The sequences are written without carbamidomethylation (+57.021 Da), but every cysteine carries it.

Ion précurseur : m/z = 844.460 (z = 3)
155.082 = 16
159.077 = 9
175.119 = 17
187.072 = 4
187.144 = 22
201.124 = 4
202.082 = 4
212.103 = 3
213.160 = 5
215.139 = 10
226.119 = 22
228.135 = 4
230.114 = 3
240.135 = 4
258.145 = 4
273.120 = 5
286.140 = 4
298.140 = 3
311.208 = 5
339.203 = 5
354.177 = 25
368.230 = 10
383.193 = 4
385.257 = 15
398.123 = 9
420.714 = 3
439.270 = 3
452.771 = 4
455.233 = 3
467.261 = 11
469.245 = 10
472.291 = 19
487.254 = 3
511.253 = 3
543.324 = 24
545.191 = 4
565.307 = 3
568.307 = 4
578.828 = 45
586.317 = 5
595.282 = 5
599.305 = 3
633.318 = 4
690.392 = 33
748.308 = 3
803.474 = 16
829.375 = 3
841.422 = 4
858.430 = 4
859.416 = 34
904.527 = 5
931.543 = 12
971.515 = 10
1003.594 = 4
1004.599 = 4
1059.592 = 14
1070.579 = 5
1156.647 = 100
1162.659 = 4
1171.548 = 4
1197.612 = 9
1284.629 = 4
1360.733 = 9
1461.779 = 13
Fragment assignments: 155.082 is internal-PG, 159.077 is internal-SA, 175.119 is y1, 187.144 is a2, 201.124 is internal-VT, 202.082 is internal-NS, 213.160 is internal-IV, 215.139 is b2, 226.119 is internal-PGA, 228.135 is y4-NH3 2+, 240.135 is internal-SAV-H2O, 258.145 is internal-SAV, 273.120 is internal-NSA, 354.177 is internal-PGAQ, 368.230 is y3-NH3, 385.257 is y3, 467.261 is internal-PGAQL, 469.245 is b5-H2O, 472.291 is y4, 487.254 is b5, 543.324 is y5, 568.307 is b6-H2O, 578.828 is y11 2+, 586.317 is b6, 690.392 is y6, 803.474 is y7, 858.430 is b9, 931.543 is y8, 971.515 is b10, 1059.592 is y10, 1070.579 is b11, 1156.647 is y11, 1360.733 is y13, 1461.779 is y14
Plausible peptides:
#1 TLNSAVQSGIVTGFPGAQLFASPLR	confident
Calculated mass: 2530.3544 Da; Cleavages seen: 16 of 24; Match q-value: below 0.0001; Protein match: N-acetyltaurine ABC transporter, periplasmic binding protein (naaA, Q5LVP0); Neutral mass: 2530.358 Da

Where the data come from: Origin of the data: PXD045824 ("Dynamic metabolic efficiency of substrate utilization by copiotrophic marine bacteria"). The study's record names Alteromonas macleodii and Ruegeria pomeroyi DSS-3. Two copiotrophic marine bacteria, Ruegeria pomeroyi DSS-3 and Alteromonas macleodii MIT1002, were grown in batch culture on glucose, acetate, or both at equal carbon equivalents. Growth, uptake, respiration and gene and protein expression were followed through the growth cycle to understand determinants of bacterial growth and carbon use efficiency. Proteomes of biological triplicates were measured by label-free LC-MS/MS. Recorded for this sample: strain: DSS-3; material: cells; medium: acetate. The peptides result from digestion with trypsin. Instrument = Orbitrap Fusion.